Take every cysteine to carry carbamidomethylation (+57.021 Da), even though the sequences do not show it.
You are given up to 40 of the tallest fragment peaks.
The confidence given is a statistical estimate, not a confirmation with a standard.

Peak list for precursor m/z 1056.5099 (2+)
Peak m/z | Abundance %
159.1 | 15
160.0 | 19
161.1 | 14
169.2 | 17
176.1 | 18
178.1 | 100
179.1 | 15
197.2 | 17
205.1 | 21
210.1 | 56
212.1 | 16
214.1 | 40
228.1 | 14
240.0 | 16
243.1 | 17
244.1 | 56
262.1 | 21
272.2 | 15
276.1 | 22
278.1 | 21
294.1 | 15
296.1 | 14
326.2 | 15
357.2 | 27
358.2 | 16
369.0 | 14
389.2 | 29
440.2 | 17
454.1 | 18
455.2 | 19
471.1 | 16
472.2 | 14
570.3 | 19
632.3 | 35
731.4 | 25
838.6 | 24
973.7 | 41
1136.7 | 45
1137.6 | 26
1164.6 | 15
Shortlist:
1. VNENLENYYLEVNELEK 0.99
Modifications: none; Precursor error: -0.3 ppm; Cleavages seen: 8 of 16; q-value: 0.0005; Measured neutral mass: 2111.005 Da; Order not fixed by the main ion series: V1-N2, E3-L5, E6-Y8, L10-E11, N13-E14, E16-K17
Annotated peaks: b2-NH3 = 197.2, b2 = 214.1, y2 = 276.1, b3-NH3 = 326.2, y3 = 389.2, b4-NH3 = 440.2, b5 = 570.3, y5 = 632.3, y6 = 731.4, y8 = 973.7, y9 = 1136.7, y9 isotope = 1137.6

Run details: Enzyme: trypsin. MS/MS fragmentation: HCD. Expect fragment mass errors of up to 0.5 m/z.